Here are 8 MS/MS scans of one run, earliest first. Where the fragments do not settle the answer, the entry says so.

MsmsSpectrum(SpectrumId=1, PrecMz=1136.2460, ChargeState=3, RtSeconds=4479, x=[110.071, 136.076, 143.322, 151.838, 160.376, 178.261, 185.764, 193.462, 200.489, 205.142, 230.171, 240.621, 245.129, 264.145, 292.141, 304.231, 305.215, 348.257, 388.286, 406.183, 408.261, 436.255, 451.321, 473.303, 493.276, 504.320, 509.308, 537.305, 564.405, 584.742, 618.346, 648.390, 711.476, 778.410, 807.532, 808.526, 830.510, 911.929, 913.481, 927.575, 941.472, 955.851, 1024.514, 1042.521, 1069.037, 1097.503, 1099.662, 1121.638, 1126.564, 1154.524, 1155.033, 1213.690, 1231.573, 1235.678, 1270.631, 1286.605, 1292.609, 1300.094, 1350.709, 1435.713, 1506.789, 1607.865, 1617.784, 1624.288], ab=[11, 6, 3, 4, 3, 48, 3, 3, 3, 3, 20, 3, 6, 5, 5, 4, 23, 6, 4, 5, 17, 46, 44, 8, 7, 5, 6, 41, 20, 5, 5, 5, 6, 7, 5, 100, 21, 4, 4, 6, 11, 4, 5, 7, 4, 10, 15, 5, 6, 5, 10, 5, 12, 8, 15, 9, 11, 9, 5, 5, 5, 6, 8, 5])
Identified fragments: [(451.321, "y1"), (564.405, "y2"), (711.476, "y3"), (808.526, "y4"), (473.303, "y5²⁺"), (1099.662, "y7"), (1213.690, "y8"), (1350.709, "y9"), (1506.789, "y11"), (1607.865, "y12"), (1069.037, "y16²⁺"), (1126.564, "y17²⁺"), (1435.713, "y23²⁺"), (436.255, "b1"), (537.305, "b2"), (778.410, "b5"), (941.472, "b6"), (1042.521, "b7"), (1270.631, "b9"), (1300.094, "b21²⁺"), (1024.514, "b7-H2O"), (408.261, "a1"), (509.308, "a2"), (913.481, "a6"), (245.129, "internal PF"), (292.141, "internal PGH"), (406.183, "internal NPGH"), (110.071, "imm H"), (136.076, "imm Y"), (305.215, "cleaved tag")]
Best hit: (tmtpro)-MTPSGYTLDQC(cam)IQTGVDNPGHPFIK(tmtpro) with a sodium ion in place of a proton (+21.982 Da); the site is not settled
Certainty: 90%
Species: Mus musculus

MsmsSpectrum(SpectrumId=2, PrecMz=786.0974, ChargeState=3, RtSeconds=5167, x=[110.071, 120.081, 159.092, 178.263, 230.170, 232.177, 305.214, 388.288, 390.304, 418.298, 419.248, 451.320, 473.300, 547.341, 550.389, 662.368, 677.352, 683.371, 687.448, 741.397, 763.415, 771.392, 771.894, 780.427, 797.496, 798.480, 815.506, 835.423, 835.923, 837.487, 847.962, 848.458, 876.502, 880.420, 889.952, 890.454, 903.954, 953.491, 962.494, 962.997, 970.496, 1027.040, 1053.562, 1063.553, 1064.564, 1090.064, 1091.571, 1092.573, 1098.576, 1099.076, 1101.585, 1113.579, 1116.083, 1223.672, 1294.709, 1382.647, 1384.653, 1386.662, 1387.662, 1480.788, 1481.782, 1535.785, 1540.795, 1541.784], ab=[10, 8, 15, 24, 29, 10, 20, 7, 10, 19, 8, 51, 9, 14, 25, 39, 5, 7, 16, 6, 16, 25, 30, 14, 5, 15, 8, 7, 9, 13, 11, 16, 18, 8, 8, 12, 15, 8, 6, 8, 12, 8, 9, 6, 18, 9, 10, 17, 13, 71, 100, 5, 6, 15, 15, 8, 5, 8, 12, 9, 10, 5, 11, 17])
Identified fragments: [(451.320, "y1"), (550.389, "y2"), (687.448, "y3"), (815.506, "y4"), (1053.562, "y6"), (1223.672, "y8"), (1294.709, "y9"), (1480.788, "y10"), (847.962, "y12²⁺"), (418.298, "b1"), (547.341, "b2"), (662.368, "b3"), (763.415, "b4"), (876.502, "b5"), (1541.784, "b11"), (903.954, "b13²⁺"), (953.491, "b14²⁺"), (797.496, "y4-H2O"), (798.480, "y4-NH3"), (390.304, "a1"), (780.427, "precursor-NH3³⁺"), (110.071, "imm H"), (159.092, "imm W"), (305.214, "cleaved tag"), (848.458, "y12²⁺+i"), (1481.782, "y10+i")]
Best hit: (tmtpro)-LEDTLWAGLTDQHVK(tmtpro), carrying a sodium ion in place of a proton (+21.982 Da) at an undetermined site
Certainty: 90%
Species: Mus musculus

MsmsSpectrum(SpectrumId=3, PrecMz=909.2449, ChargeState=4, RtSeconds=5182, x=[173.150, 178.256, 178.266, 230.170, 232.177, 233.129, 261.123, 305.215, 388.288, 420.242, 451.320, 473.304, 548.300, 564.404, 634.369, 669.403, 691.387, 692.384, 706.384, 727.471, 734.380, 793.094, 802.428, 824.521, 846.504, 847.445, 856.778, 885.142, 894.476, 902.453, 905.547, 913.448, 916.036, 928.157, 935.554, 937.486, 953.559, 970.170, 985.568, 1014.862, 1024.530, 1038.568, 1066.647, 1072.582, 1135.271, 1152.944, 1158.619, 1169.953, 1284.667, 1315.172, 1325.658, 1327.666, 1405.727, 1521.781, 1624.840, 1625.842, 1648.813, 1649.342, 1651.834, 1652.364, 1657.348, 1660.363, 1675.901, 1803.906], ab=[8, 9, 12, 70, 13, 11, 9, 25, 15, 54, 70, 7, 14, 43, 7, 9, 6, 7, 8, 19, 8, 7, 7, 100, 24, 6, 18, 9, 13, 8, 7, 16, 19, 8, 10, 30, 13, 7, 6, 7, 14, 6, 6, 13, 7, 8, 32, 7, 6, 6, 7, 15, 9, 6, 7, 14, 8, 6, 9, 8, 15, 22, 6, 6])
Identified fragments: -
Best hit: unknown

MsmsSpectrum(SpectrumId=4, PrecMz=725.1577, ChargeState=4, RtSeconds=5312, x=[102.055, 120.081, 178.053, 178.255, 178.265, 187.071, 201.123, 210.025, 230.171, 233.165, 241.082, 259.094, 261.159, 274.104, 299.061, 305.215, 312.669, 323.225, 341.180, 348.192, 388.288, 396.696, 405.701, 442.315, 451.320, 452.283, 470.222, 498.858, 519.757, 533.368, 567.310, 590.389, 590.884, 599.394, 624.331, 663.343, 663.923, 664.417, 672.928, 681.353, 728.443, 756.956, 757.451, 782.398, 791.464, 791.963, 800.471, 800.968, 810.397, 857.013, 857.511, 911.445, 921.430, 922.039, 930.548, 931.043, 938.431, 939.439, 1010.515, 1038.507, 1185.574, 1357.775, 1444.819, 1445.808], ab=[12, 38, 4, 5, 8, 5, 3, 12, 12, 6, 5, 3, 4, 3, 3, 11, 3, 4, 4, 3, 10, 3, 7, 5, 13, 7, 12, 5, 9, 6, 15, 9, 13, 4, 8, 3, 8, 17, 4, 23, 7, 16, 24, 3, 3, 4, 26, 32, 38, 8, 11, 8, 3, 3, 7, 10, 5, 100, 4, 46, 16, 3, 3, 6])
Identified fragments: -
Best hit: not identified

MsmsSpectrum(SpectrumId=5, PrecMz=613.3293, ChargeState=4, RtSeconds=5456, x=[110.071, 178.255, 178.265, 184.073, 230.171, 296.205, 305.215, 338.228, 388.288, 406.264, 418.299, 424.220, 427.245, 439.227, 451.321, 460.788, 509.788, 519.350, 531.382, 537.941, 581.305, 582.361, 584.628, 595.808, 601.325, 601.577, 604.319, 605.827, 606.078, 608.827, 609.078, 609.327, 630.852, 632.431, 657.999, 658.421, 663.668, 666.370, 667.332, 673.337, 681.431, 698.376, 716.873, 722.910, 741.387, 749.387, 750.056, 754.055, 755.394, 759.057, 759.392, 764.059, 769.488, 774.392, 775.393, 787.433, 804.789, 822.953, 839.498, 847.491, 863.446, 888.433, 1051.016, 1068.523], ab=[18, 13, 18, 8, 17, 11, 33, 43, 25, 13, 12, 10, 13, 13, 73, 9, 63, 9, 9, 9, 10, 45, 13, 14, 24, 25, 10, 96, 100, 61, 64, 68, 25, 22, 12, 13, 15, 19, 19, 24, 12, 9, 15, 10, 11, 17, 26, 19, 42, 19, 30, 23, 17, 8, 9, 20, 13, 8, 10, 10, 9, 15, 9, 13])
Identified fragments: -
Best hit: unknown

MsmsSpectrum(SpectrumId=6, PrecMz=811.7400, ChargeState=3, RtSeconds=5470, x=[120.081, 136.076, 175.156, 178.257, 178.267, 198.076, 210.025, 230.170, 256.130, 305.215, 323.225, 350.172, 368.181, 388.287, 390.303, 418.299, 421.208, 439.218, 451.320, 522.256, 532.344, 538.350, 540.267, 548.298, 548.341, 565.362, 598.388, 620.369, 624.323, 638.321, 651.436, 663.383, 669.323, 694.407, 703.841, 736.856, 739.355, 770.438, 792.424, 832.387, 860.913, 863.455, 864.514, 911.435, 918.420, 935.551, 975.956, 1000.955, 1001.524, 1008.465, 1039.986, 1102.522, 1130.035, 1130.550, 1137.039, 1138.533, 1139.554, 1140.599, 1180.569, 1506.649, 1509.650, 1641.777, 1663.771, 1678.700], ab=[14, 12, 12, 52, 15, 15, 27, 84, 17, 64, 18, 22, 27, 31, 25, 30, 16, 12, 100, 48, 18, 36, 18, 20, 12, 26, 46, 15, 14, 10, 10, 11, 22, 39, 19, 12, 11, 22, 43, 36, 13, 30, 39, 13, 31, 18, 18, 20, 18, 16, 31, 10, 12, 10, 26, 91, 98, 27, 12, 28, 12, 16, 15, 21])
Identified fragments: [(451.320, "y1"), (598.388, "y2"), (770.438, "y4"), (1180.569, "y8"), (1641.777, "y12"), (1008.465, "y15²⁺"), (418.299, "b1"), (532.344, "b2"), (663.383, "b3"), (792.424, "b4"), (863.455, "b5"), (1663.771, "b12"), (390.303, "a1"), (120.081, "imm F"), (136.076, "imm Y"), (305.215, "cleaved tag")]
Best hit: (tmtpro)-LNMEAINYMAADGDFK(tmtpro) + a sodium ion in place of a proton (+21.982 Da) (site open)
Certainty: 90%
Species: Mus musculus

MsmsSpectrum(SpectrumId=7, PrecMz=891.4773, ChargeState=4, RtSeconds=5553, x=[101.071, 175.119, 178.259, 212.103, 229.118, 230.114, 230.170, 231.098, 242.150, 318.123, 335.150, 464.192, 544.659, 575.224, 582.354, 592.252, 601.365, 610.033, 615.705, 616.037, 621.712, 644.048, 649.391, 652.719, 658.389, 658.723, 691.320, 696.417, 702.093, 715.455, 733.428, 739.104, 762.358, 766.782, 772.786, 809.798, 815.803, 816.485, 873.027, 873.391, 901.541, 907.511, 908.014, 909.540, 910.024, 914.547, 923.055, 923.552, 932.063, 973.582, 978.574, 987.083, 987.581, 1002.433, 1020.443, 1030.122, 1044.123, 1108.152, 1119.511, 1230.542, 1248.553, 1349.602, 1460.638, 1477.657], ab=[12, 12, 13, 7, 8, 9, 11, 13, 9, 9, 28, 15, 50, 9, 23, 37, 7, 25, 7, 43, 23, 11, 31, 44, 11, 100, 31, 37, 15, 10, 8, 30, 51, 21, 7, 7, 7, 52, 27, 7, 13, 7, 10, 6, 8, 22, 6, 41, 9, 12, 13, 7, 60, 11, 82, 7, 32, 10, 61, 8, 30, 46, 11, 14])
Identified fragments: [(175.119, "y1"), (335.150, "y2"), (464.192, "y3"), (592.252, "y4"), (691.320, "y5"), (762.358, "y6"), (1020.443, "y8"), (1119.511, "y9"), (1248.553, "y10"), (1349.602, "y11"), (1477.657, "y12"), (318.123, "y2-NH3"), (575.224, "y4-NH3"), (873.391, "y7-H2O"), (1002.433, "y8-H2O"), (1230.542, "y10-H2O"), (1460.638, "y12-NH3"), (101.071, "imm Q")]
Best hit: (tmtpro)-K(tmtpro)K(tmtpro)M(ox)ESDLTQ(-nh3)LQTEVEEAVQEC(cam)R
Certainty: 35%
Lower-ranked matches: another sequence or form, probability 65%

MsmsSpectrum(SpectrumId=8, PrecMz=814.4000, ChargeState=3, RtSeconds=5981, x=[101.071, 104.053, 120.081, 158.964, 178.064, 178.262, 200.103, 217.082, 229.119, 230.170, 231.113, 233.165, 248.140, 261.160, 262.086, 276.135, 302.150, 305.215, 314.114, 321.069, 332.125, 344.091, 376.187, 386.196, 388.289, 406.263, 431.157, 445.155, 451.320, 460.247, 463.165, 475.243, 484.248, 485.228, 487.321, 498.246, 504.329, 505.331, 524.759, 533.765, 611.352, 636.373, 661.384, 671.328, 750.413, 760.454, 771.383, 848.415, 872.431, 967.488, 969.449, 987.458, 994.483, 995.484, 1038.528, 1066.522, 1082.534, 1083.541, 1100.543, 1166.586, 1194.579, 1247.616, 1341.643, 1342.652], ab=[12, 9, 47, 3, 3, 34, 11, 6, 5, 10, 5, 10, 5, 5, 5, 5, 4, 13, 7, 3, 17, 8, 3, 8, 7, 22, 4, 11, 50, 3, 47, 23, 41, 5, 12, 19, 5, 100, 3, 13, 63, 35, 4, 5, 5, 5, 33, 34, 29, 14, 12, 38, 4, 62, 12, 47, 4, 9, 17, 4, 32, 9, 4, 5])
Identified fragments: [(451.320, "y1"), (611.352, "y2"), (771.383, "y3"), (386.196, "y3²⁺"), (872.431, "y4"), (987.458, "y5"), (1100.543, "y6"), (1247.616, "y7"), (406.263, "b1"), (505.331, "b2"), (636.373, "b3"), (848.415, "b5"), (995.484, "b6"), (1066.522, "b7"), (1194.579, "b8"), (1341.643, "b9"), (969.449, "y5-H2O"), (485.228, "y5-H2O²⁺"), (1082.534, "y6-H2O"), (487.321, "b2-H2O"), (967.488, "a6"), (1038.528, "a7"), (1166.586, "a8"), (200.103, "internal AQ"), (217.082, "internal DT"), (229.119, "internal LD"), (233.165, "internal FL-CO"), (248.140, "internal QF-CO"), (261.160, "internal FL"), (262.086, "internal TC(cam)"), (276.135, "internal QF"), (321.069, "internal C(cam)C(cam)"), (344.091, "internal MDD(-h2o)"), (376.187, "internal FLD"), (431.157, "internal DD(-h2o)FA"), (101.071, "imm Q"), (104.053, "imm M"), (120.081, "imm F"), (305.215, "cleaved tag"), (1342.652, "b9+i")]
Best hit: (tmtpro)-TVMDD(-h2o)FAQFLDTC(cam)C(cam)K(tmtpro)
Certainty: 45%
Lower-ranked matches: (tmtpro)-TVMD(-h2o)DFAQFLDTC(cam)C(cam)K(tmtpro), probability 45%
Species: Mus musculus

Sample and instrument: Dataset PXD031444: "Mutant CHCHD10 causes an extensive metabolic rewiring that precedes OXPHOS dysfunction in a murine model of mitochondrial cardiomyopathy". Organism of origin: Mus musculus. Recorded for this sample: material: heart. enzyme=trypsin. Peptides were fragmented with HCD and the spectra were recorded on Orbitrap Fusion Lumos.